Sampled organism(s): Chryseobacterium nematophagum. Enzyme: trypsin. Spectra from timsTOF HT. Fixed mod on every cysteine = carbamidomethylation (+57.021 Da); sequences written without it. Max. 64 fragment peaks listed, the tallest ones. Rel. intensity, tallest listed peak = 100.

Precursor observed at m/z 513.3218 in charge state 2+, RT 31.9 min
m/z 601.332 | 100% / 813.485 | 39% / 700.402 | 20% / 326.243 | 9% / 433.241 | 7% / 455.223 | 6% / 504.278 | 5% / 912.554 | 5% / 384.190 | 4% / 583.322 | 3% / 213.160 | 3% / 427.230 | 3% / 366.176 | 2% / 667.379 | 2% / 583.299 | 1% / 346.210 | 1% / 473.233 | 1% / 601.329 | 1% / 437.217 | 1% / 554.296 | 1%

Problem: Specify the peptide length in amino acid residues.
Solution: 10 residues long.

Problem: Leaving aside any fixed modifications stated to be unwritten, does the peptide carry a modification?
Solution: No.

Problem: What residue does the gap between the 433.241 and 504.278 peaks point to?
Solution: Gap: 71.037 | Match: alanine (A) | Residue mass: 71.037

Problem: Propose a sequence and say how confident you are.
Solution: IVLVPASQAK (confident)

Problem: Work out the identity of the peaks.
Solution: b2+ at 213.16, b3+ at 326.24, y3+ at 346.21, internal-PASQ at 384.19, y4+ at 433.24, internal-PASQA at 455.22, y5+ at 504.28, y6-H2O+ at 583.32, y6+ at 601.33, y7+ at 700.40, y8+ at 813.49, y9+ at 912.55